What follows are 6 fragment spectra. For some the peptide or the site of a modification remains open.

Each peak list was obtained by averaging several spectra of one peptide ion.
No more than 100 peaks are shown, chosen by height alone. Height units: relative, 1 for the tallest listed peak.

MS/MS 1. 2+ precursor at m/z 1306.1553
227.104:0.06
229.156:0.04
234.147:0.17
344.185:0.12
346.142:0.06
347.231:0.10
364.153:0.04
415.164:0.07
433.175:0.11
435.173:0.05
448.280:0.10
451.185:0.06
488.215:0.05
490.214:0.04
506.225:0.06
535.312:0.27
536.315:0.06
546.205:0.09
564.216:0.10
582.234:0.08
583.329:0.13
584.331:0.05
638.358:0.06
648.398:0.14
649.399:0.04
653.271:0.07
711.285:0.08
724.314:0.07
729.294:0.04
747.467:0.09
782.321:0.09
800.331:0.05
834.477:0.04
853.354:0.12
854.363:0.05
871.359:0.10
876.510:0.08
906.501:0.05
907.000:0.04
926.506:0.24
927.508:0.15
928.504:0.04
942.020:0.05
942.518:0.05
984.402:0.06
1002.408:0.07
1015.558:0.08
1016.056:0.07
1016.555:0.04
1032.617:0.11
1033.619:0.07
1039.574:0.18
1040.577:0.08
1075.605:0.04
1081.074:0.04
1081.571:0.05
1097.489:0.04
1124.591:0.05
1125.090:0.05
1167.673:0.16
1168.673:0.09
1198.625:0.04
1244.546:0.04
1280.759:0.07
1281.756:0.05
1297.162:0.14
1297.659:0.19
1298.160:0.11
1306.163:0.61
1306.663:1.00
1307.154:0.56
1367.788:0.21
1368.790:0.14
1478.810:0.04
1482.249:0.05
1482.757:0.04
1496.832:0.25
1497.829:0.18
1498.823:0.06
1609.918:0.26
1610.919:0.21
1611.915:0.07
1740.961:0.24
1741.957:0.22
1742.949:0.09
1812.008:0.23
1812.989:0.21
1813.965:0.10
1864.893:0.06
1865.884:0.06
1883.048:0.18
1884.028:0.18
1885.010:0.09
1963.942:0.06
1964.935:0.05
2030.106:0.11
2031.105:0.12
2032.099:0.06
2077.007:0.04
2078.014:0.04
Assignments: 234.147 is y2+ | 347.231 is y3+ | 448.280 is y4+ | 535.312 is y5+ | 648.398 is y6+ | 747.467 is y7+ | 876.510 is y8+ | 1039.574 is y9+ | 1167.673 is y10+ | 1280.759 is y11+ | 1367.788 is y12+ | 1496.832 is y13+ | 1609.918 is y14+ | 1740.961 is y15+ | 1812.008 is y16+ | 906.501 is y16++ | 1883.048 is y17+ | 942.020 is y17++ | 2030.106 is y18+ | 1015.558 is y18++ | 1081.074 is y19++ | 1124.591 is y20++ | 364.153 is b3+ | 451.185 is b4+ | 729.294 is b6+ | 800.331 is b7+ | 1002.408 is b9+ | 1244.546 is b11+ | 1963.942 is b17+ | 2077.007 is b18+ | 1478.810 is y13-H2O+ | 346.142 is b3-H2O+ | 433.175 is b4-H2O+ | 564.216 is b5-H2O+ | 711.285 is b6-H2O+ | 782.321 is b7-H2O+ | 853.354 is b8-H2O+ | 984.402 is b9-H2O+ | 1097.489 is b10-H2O+ | 1297.162 is parent-H2O++ | 1306.163 is parent++ | 536.315 is y5+ 13C | 649.399 is y6+ 13C | 854.363 is b8-H2O+ 13C | 907.000 is y16++ 13C | 942.518 is y17++ 13C | 1016.056 is y18++ 13C | 1016.555 is y18++ 13C2 | 1040.577 is y9+ 13C | 1081.571 is y19++ 13C | 1125.090 is y20++ 13C | 1168.673 is y10+ 13C | 1281.756 is y11+ 13C | 1297.659 is parent-H2O++ 13C | 1298.160 is parent-H2O++ 13C2 | 1306.663 is parent++ 13C | 1307.154 is parent++ 13C2 | 1368.790 is y12+ 13C | 1497.829 is y13+ 13C | 1498.823 is y13+ 13C2 | 1610.919 is y14+ 13C | 1611.915 is y14+ 13C2 | 1741.957 is y15+ 13C | 1742.949 is y15+ 13C2 | 1812.989 is y16+ 13C | 1813.965 is y16+ 13C2 | 1884.028 is y17+ 13C | 1885.010 is y17+ 13C2 | 1964.935 is b17+ 13C | 2031.105 is y18+ 13C | 2032.099 is y18+ 13C2 | 2078.014 is b18+ 13C
Call: ESFSMFAAMLESLKYEVISTLSK
ID confidence: 99%
Molecular formula: C118H187N25O37S2
Explained intensity: 82%
Bonds covered: 19 of 22

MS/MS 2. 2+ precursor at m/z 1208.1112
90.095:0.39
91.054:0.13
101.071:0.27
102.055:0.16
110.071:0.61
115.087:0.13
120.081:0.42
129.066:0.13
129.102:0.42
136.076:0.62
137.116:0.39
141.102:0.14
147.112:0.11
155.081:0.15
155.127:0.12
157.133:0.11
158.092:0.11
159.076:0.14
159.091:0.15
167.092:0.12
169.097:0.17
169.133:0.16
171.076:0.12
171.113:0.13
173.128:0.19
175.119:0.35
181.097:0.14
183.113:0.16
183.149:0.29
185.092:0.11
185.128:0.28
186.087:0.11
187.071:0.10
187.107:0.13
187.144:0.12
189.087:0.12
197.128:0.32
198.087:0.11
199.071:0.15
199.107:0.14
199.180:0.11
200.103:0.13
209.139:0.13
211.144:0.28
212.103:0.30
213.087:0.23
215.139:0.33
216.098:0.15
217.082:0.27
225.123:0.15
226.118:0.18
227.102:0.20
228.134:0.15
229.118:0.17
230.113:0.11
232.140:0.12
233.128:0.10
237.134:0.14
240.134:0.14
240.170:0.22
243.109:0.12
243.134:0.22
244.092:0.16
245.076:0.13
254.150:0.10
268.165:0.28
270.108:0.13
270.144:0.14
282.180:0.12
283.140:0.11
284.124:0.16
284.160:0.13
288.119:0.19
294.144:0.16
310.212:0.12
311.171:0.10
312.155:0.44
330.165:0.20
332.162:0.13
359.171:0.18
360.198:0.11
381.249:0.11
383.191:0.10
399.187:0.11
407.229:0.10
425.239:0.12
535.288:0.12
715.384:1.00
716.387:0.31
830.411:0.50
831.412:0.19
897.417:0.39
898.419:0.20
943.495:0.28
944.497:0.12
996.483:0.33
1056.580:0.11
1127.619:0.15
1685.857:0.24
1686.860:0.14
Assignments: 175.119 is y1+ | 232.140 is y2+ | 360.198 is y3+ | 715.384 is y6+ | 830.411 is y7+ | 943.495 is y8+ | 1056.580 is y9+ | 1127.619 is y10+ | 1685.857 is y15+ | 243.134 is b2+ | 330.165 is b3+ | 158.092 is y1-NH3+ | 225.123 is b2-H2O+ | 312.155 is b3-H2O+ | 425.239 is b4-H2O+ | 102.055 is a1+ | 215.139 is a2+ | 270.108 is int SEA-H2O | 283.140 is int APN | 288.119 is int SEA | 359.171 is int PNF | 101.071 is immonium Q | 120.081 is immonium F | 716.387 is y6+ 13C | 831.412 is y7+ 13C | 944.497 is y8+ 13C | 1686.860 is y15+ 13C
Call: EISLSEAPNFAEAIIN[Deamidated]NQIQGR
ID confidence: 98%
Molecular formula: C104H167N29O37
Explained intensity: 34%
Bonds covered: 11 of 21

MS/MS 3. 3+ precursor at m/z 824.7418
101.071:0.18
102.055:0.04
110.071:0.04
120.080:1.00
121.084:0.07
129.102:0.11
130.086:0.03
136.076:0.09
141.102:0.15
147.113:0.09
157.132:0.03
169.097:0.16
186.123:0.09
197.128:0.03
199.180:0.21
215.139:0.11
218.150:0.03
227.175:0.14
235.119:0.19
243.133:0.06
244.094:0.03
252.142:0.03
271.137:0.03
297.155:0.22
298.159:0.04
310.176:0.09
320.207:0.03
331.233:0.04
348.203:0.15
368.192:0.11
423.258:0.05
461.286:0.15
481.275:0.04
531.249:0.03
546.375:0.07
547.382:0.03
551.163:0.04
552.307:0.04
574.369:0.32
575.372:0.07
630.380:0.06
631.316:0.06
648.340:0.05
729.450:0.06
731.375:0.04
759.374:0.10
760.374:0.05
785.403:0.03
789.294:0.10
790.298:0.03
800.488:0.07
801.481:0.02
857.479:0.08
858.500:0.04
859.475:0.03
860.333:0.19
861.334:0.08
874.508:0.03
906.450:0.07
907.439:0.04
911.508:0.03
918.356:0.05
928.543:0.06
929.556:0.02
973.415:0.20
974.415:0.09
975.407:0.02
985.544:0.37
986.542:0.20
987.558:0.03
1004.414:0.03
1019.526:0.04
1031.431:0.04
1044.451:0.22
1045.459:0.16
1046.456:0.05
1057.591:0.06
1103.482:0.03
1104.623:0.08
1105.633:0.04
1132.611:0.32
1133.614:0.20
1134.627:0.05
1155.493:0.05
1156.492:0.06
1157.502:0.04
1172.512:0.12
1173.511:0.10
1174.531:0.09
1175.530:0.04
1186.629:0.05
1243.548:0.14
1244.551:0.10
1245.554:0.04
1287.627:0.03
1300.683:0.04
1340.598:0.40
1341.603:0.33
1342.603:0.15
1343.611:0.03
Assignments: 147.113 is y1+ | 218.150 is y2+ | 331.233 is y3+ | 630.380 is y6+ | 729.450 is y7+ | 800.488 is y8+ | 928.543 is y9+ | 1057.591 is y10+ | 1186.629 is y11+ | 129.102 is y1-H2O+ | 130.086 is y1-NH3+ | 911.508 is y9-NH3+ | 1155.493 is b10-H2O+ | 197.128 is a2+ | 101.071 is immonium Q | 102.055 is immonium E | 801.481 is y8+ 13C | 929.556 is y9+ 13C | 1156.492 is b10-H2O+ 13C | 1157.502 is b10-H2O+ 13C2
Call: E[Glu->pyro-Glu]LM[Oxidation]DNMRN[Deamidated]VALEEQAVEAVLAK
ID confidence: 35%
Also possible: E[Glu->pyro-Glu]LM[Oxidation]DN[Deamidated]MRNVALEEQAVEAVLAK (prob. 30%); E[Glu->pyro-Glu]LMDN[Deamidated]M[Oxidation]RNVALEEQAVEAVLAK (prob. 25%)
Too few site-determining ions to place the modification firmly.

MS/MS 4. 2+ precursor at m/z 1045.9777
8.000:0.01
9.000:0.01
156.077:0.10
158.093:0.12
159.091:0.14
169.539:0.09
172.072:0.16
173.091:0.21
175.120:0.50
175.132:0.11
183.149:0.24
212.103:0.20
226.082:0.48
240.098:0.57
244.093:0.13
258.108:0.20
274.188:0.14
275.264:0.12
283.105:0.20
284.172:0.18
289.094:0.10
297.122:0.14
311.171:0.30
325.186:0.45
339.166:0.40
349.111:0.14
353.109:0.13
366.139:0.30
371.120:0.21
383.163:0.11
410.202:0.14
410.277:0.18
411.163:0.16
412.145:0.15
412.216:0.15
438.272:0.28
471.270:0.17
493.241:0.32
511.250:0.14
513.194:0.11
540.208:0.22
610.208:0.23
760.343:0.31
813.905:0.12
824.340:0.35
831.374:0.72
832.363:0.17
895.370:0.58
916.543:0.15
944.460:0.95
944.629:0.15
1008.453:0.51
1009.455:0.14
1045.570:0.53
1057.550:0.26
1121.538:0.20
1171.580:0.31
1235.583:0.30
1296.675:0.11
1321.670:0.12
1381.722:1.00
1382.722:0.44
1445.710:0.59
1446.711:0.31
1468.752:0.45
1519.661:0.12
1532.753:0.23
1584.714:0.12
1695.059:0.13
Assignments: 175.120 is y1+ | 274.188 is y2+ | 824.340 is y6+ | 895.370 is y7+ | 1008.453 is y8+ | 1121.538 is y9+ | 1235.583 is y10+ | 1445.710 is y12+ | 1532.753 is y13+ | 258.108 is b2+ | 158.093 is y1-NH3+ | 471.270 is y4-CH4SO+ | 760.343 is y6-CH4SO+ | 831.374 is y7-CH4SO+ | 944.460 is y8-CH4SO+ | 1057.550 is y9-CH4SO+ | 1171.580 is y10-CH4SO+ | 1381.722 is y12-CH4SO+ | 1468.752 is y13-CH4SO+ | 240.098 is b2-H2O+ | 297.122 is b3-H2O+ | 412.145 is b4-H2O+ | 325.186 is int PLN | 412.216 is int SPLN | 438.272 is int PLNI | 832.363 is y7-CH4SO+ 13C | 1009.455 is y8+ 13C | 1382.722 is y12-CH4SO+ 13C | 1446.711 is y12+ 13C
Call: EQGN[Deamidated]ESPLNIIAC[Carbamidomethyl]ENM[Oxidation]VR
ID confidence: 99%
Molecular formula: C84H139N25O33S2
Explained intensity: 60%
Bonds covered: 10 of 17

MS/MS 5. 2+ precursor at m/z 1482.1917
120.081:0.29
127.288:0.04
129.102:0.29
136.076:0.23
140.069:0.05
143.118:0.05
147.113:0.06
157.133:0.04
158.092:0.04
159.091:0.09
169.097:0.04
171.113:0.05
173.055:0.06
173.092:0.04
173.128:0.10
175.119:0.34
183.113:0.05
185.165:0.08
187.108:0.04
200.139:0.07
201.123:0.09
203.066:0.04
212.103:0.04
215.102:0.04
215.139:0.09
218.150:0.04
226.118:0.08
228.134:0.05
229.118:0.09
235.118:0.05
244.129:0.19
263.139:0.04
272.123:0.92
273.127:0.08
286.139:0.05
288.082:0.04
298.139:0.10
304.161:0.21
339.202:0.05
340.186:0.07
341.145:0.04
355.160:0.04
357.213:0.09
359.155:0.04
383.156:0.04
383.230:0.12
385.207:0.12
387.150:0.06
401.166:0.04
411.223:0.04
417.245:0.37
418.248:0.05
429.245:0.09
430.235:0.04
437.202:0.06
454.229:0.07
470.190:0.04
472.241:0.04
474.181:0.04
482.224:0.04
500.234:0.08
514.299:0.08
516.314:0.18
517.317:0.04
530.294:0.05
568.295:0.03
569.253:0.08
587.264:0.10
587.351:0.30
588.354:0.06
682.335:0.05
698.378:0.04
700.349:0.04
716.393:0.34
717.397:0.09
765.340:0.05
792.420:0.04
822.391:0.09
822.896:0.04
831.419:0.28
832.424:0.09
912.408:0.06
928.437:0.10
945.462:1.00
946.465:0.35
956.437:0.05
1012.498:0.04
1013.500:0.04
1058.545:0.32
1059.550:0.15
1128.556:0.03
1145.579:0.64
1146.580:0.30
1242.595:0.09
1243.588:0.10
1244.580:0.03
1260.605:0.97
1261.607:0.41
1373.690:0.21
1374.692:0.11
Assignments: 175.119 is y1+ | 304.161 is y2+ | 417.245 is y3+ | 516.314 is y4+ | 587.351 is y5+ | 716.393 is y6+ | 831.419 is y7+ | 945.462 is y8+ | 1058.545 is y9+ | 1145.579 is y10+ | 1260.605 is y11+ | 1373.690 is y12+ | 401.166 is b4+ | 158.092 is y1-NH3+ | 698.378 is y6-H2O+ | 928.437 is y8-NH3+ | 1128.556 is y10-NH3+ | 1242.595 is y11-H2O+ | 1243.588 is y11-NH3+ | 383.156 is b4-H2O+ | 173.092 is a2+ | 143.118 is int AV-CO | 171.113 is int AV | 173.128 is int SI-CO | 183.113 is int SI-H2O | 187.108 is int DV-CO | 200.139 is int AK | 201.123 is int SI | 203.066 is int DS | 215.102 is int DV | 228.134 is int IN | 229.118 is int LD | 272.123 is int AEA | 159.091 is immonium W | 273.127 is int AEA 13C | 418.248 is y3+ 13C | 517.317 is y4+ 13C | 588.354 is y5+ 13C | 717.397 is y6+ 13C | 832.424 is y7+ 13C | 946.465 is y8+ 13C | 1059.550 is y9+ 13C | 1146.580 is y10+ 13C | 1244.580 is y11-NH3+ 13C | 1261.607 is y11+ 13C | 1374.692 is y12+ 13C
Call: EAEAKELAGWMC[Carbamidomethyl]DVLDSINDEAVIER
ID confidence: 98%
Molecular formula: C125H199N33O46S2
Explained intensity: 70%
Bonds covered: 13 of 25

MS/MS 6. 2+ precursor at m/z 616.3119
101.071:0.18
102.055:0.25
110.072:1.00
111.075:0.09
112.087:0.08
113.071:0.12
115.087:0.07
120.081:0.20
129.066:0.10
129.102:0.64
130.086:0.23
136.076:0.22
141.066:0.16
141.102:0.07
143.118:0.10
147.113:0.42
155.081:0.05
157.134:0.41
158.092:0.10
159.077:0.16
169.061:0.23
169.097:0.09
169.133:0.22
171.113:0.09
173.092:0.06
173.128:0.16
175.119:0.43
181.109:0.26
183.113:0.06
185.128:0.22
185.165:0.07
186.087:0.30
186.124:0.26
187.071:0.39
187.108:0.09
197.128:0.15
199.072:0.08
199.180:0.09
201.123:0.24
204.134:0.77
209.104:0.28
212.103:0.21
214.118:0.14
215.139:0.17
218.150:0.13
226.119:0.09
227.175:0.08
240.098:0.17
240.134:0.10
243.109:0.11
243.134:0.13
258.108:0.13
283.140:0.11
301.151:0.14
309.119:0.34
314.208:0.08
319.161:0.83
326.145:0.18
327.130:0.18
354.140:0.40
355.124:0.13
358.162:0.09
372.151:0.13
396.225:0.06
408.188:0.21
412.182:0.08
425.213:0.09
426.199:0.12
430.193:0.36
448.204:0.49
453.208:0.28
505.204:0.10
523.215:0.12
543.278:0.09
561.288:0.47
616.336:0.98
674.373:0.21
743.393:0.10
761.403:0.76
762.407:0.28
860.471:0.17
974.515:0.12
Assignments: 147.113 is y1+ | 204.134 is y2+ | 319.161 is y3+ | 448.204 is y4+ | 561.288 is y5+ | 674.373 is y6+ | 761.403 is y7+ | 860.471 is y8+ | 974.515 is y9+ | 187.071 is b2+ | 258.108 is b3+ | 372.151 is b4+ | 129.102 is y1-H2O+ | 130.086 is y1-NH3+ | 186.124 is y2-H2O+ | 187.108 is y2-NH3+ | 301.151 is y3-H2O+ | 430.193 is y4-H2O+ | 543.278 is y5-H2O+ | 743.393 is y7-H2O+ | 169.061 is b2-H2O+ | 240.098 is b3-H2O+ | 354.140 is b4-H2O+ | 355.124 is b4-NH3+ | 453.208 is b5-H2O+ | 102.055 is a1+ | 159.077 is a2+ | 101.071 is int GA-CO | 129.066 is int GA | 158.092 is int AN-CO | 173.128 is int SI-CO | 183.113 is int SI-H2O | 186.087 is int AN | 199.180 is int II-CO | 201.123 is int SI | 214.118 is int NV | 215.139 is int IE-CO | 227.175 is int II | 243.109 is int GAN | 243.134 is int IE | 314.208 is int SII | 358.162 is int IEN[Deamidated] | 762.407 is y7+ 13C
Call: EGANVSIIEN[Deamidated]GK
ID confidence: 99%
Molecular formula: C51H86N14O21
Explained intensity: 59%
Bonds covered: 10 of 11

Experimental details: The sample comes from Escherichia coli. Method used for fragmentation: HCD.